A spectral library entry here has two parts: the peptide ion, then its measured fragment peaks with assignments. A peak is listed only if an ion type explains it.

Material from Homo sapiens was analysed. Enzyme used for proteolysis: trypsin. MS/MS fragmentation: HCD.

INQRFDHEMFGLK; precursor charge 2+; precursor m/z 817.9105
110.071, int 9 = Imm-H
120.081, int 7 = Imm-F
129.102, int 29 = y1-H2O
130.086, int 21 = y1-NH3
147.113, int 44 = y1
260.197, int 8 = y2
317.220, int 28 = y3
456.228, int 8 = b7^2
464.286, int 26 = y4
512.297, int 7 = b4
520.747, int 52 = b8^2
586.268, int 24 = b9^2
595.328, int 17 = y5
659.802, int 18 = b10^2
688.316, int 52 = b11^2
744.855, int 18 = b12^2
745.357, int 24 = b12^2 iso1
761.373, int 28 = y12^2
774.390, int 100 = b6
808.909, int 58 = precursor-H2O^2
861.426, int 49 = y7
976.452, int 7 = y8
1040.489, int 16 = b8
1171.522, int 19 = b9
1318.582, int 7 = b10
Assignment confidence: 99%

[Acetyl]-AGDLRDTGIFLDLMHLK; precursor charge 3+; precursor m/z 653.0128
110.070, int 26 = Imm-H
120.080, int 100 = Imm-F
147.111, int 7 = y1
269.105, int 7 = MH internal
397.252, int 14 = y3
528.292, int 12 = y4
641.378, int 16 = y5
670.312, int 7 = b6
756.402, int 45 = y6
828.377, int 60 = b8
869.477, int 31 = y7
913.471, int 13 = y16-H2O^2
941.461, int 63 = b9
1016.558, int 21 = y8
1088.523, int 31 = b10
Assignment confidence: 99%

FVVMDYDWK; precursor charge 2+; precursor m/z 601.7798
120.081, int 100 = Imm-F
129.103, int 11 = y1-H2O
136.076, int 5 = Imm-Y
147.113, int 8 = y1
159.092, int 8 = Imm-W
219.150, int 98 = a2
247.144, int 42 = b2
333.193, int 39 = y2
346.144, int 6 = VMD internal
394.125, int 8 = DYD internal
448.220, int 11 = y3
525.166, int 10 = MDYD internal
611.283, int 14 = y4
726.310, int 18 = y5
857.350, int 27 = y6
956.419, int 51 = y7
1055.488, int 5 = y8
Assignment confidence: 99%